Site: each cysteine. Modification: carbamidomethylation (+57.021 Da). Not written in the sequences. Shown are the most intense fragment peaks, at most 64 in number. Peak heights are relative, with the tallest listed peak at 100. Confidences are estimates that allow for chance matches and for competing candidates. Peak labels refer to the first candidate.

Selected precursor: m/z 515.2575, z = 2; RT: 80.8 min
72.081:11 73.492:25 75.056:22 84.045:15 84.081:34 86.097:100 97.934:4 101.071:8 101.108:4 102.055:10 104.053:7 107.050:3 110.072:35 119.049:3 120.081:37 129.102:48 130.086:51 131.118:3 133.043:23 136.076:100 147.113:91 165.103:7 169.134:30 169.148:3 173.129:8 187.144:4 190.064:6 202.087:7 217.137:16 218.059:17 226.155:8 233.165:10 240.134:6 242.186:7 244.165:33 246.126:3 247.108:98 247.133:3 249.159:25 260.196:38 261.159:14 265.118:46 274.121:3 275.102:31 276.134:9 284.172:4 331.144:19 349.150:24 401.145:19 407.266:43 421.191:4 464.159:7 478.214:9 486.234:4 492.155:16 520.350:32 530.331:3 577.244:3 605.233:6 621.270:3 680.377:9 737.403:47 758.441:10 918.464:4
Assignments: 147.11 y1, 260.20 y2, 407.27 y3, 520.35 y4, 680.38 y5, 737.40 y6, 129.10 y1-H2O, 130.09 y1-NH3, 242.19 y2-H2O, 275.10 b2-H2O, 492.16 b4-H2O, 605.23 b5-H2O, 102.06 a1, 265.12 a2, 190.06 int GC-CO, 218.06 int GC, 233.17 int IF-CO, 246.13 int CI-CO, 261.16 int IF, 274.12 int CI, 331.14 int GCI, 421.19 int CIF, 478.21 int GCIF, 84.05 E-H2O immonium, 84.08 K-NH3 immonium, 86.10 L/I immonium, 101.11 K immonium, 120.08 F immonium, 133.04 C(cam) immonium, 136.08 Y immonium
Candidates, best first: {"EYGCIFLK": 0.99}
Modifications: only the fixed ones
Formula: C48H72N10O13S
Intensity explained: 66%
Bonds covered: 6 of 7
Order taken from the database: E1-Y2

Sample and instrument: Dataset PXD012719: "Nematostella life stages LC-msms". Species of origin: Nematostella vectensis. Peptides were generated by digestion with trypsin. The fragmentation method was HCD, and the measurements were made on Q Exactive.